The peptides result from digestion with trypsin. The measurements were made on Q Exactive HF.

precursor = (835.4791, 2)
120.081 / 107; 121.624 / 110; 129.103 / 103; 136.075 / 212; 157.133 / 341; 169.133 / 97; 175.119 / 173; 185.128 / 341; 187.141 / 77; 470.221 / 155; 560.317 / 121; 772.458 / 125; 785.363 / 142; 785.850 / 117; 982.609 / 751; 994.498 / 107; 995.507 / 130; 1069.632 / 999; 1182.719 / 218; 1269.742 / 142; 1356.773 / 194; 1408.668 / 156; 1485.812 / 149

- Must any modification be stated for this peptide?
  None to report.

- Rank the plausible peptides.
    ALESSISPIVILASNR (high)

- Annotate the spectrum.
  a2 157.133
y1 175.119
b2 185.128
b5-H2O 470.221
y5 560.317
y7 772.458
y9 982.609
y10 1069.632
y11 1182.719
y12 1269.742
y13 1356.773
y14 1485.812

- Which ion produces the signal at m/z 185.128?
  m/z 185.128 = b2; the first 2 residues (AL), charge 1+.

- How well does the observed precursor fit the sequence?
  The calculated m/z is 835.4778, so the error is +1.6 ppm.